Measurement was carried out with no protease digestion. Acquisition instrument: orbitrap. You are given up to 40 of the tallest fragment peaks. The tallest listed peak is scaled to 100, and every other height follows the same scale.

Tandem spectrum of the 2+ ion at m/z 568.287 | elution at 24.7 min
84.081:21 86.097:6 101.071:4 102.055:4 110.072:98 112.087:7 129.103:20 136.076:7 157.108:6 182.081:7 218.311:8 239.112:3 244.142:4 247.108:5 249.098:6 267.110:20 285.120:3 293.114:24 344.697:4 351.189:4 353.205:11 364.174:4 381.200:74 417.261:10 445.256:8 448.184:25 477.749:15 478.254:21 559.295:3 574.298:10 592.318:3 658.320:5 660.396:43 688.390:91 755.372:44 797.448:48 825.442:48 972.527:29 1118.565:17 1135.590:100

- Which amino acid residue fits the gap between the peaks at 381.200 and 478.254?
  Observed 97.054, residue mass 97.053, matched to proline (P).

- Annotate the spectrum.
  86.097 -> immonium L/I, 102.055 -> immonium E, 110.072 -> immonium H, 112.087 -> immonium R-NH3, 136.076 -> immonium Y, 182.081 -> y1, 239.112 -> HE-CO internal, 244.142 -> b2, 249.098 -> HE-H2O internal, 267.110 -> HE internal, 293.114 -> y2-H2O, 344.697 -> b6^2, 353.205 -> a3, 364.174 -> b3-NH3, 381.200 -> b3, 445.256 -> HPPL internal, 448.184 -> y3, 477.749 -> b8^2, 478.254 -> b4, 574.298 -> PPLHE internal, 658.320 -> y5, 660.396 -> a6, 688.390 -> b6, 755.372 -> y6, 797.448 -> a7, 825.442 -> b7

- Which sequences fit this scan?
  RSHPPLHEY
Confidence in the match: very strong, 99%

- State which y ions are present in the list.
  y1, y3, y5 and y6.

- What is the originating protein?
  Transforming growth factor-beta receptor-associated protein 1 (TGFBRAP1, Q8WUH2), residues 399 to 407.